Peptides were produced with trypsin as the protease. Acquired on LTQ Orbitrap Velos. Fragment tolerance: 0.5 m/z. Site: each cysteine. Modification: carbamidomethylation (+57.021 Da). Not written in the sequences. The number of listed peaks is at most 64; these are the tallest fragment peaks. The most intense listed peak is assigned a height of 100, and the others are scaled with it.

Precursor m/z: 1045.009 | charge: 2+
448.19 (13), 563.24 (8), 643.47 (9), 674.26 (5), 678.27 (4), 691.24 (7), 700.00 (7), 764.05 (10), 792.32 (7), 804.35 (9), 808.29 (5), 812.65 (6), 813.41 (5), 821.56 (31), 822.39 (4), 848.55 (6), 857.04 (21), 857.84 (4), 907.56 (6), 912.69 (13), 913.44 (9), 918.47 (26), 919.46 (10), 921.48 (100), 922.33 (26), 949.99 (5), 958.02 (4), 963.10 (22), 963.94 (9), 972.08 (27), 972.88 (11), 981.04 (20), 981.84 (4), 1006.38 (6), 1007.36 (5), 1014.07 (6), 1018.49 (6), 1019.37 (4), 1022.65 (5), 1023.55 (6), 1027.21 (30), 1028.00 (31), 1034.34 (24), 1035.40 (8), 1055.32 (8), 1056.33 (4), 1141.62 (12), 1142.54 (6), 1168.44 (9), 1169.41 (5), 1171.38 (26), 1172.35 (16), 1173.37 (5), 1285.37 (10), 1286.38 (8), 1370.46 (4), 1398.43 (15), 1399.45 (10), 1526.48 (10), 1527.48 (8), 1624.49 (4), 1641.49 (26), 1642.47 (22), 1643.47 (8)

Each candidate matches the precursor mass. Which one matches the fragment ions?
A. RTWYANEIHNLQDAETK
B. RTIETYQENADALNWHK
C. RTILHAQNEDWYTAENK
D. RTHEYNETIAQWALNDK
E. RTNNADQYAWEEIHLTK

(A)
Counting the matched b and y ions gives 22 for A, 2 for B, 3 for C, 2 for D and 5 for E.

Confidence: 0.99
Peak assignments: [(448.19, "y4"), (563.24, "y5"), (691.24, "y6"), (804.35, "y7"), (918.47, "y8"), (1055.32, "y9"), (1168.44, "y10"), (678.27, "b5"), (792.32, "b6"), (1034.34, "b8"), (1171.38, "b9"), (1285.37, "b10"), (1398.43, "b11"), (1526.48, "b12"), (1641.49, "b13"), (821.56, "b13²⁺"), (857.04, "b14²⁺"), (972.08, "b16²⁺"), (674.26, "y6-NH3"), (1624.49, "b13-NH3"), (1006.38, "a8"), (1370.46, "a11"), (764.05, "a6 or b12²⁺"), (921.48, "b7 or b15²⁺"), (919.46, "y8 M+1"), (1035.40, "b8 M+1"), (1056.33, "y9 M+1"), (1169.41, "y10 M+1"), (1172.35, "b9 M+1"), (1286.38, "b10 M+1"), (1399.45, "b11 M+1"), (1527.48, "b12 M+1"), (1642.47, "b13 M+1")]